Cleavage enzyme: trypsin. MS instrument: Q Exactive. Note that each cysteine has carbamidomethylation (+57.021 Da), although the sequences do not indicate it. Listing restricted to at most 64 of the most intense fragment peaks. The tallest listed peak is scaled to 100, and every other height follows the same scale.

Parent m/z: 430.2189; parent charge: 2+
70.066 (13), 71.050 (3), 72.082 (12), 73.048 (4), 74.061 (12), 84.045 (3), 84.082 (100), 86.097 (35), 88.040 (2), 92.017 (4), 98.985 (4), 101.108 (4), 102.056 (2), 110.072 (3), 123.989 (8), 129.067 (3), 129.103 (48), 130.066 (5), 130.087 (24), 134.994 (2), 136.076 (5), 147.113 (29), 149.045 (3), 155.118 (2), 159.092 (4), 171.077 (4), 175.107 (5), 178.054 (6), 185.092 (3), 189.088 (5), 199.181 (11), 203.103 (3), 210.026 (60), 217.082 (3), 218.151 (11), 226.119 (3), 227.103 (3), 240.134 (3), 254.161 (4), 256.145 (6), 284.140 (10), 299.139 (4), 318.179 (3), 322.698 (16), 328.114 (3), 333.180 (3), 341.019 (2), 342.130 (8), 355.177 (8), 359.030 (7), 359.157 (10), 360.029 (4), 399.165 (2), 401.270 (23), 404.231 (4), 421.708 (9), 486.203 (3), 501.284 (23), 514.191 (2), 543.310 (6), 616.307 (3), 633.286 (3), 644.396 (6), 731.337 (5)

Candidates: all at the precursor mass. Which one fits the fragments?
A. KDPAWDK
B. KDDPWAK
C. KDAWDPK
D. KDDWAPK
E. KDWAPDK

B, that is, KDDPWAK. Matched b and y ion counts: 3 for A, 7 for B, 3 for C, 5 for D and 3 for E.

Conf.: 0.99
What each peak is:
imm. P: 70.07
imm. K-NH3: 84.08
imm. D: 88.04
a1: 101.11
y1-H2O: 129.10
y1-NH3: 130.09
y1: 147.11
imm. W: 159.09
y2: 218.15
b2-H2O: 226.12
b2-NH3: 227.10
int(DDP): 328.11
b3-NH3: 342.13
int(PWA): 355.18
b3: 359.16
int(DPW): 399.17
y3: 404.23
precursor-NH3^2: 421.71
y4: 501.28
int(DDPW): 514.19
y5: 616.31
y6: 731.34